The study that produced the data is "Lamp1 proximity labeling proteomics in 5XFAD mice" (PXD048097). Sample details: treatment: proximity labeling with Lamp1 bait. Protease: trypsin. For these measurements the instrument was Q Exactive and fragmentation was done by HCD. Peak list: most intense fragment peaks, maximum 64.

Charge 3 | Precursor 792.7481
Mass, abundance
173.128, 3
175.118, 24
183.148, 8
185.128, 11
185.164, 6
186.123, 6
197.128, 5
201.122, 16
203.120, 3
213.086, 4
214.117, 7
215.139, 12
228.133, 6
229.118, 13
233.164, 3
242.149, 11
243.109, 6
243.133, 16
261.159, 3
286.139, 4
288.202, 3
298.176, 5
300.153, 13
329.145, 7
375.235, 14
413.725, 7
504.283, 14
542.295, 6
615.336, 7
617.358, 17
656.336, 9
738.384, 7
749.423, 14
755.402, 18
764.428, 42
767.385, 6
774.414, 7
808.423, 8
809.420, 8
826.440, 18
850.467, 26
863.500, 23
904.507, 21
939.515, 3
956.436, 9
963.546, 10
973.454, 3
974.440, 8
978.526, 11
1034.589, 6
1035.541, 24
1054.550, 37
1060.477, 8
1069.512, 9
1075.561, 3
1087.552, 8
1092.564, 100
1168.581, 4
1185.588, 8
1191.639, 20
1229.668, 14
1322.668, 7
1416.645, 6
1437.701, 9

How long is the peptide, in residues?
Number of residues: 24.

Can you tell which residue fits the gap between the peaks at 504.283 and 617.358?
A residue mass of 113.084, that of leucine or isoleucine (L/I), matches the observed gap of 113.075.

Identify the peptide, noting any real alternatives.
LAGSGGVNVAIDMVGGDVFLESLR
How sure: very high

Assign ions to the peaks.
173.128 internal-SL-CO | 175.118 y1+ | 185.128 b2+ | 186.123 internal-VN-CO | 201.122 internal-SL | 214.117 internal-VN | 215.139 internal-LE-CO | 229.118 internal-ID | 233.164 internal-FL-CO | 242.149 b3+ | 243.133 internal-LE | 261.159 internal-FL | 288.202 y2+ | 300.153 internal-AID | 329.145 internal-VGGD | 375.235 y3+ | 504.283 y4+ | 542.295 b7+ | 617.358 y5+ | 656.336 b8+ | 738.384 b9-NH3+ | 755.402 b9+ | 764.428 y6+ | 767.385 y14-NH3++ | 808.423 b10-H2O+ | 809.420 b10-NH3+ | 826.440 b10+ | 863.500 y7+ | 939.515 b11+ | 978.526 y8+ | 1035.541 y9+ | 1054.550 b12+ | 1087.552 y22-H2O++ | 1092.564 y10+ | 1168.581 b13-NH3+ | 1185.588 b13+ | 1191.639 y11+ | 1322.668 y12+ | 1437.701 y13+

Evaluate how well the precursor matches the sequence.
The calculated value is m/z 792.7458, and the resulting error is +2.9 ppm.

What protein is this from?
Quinone oxidoreductase-like protein 2 (Cryzl2, Q3UNZ8), residues 228 to 251.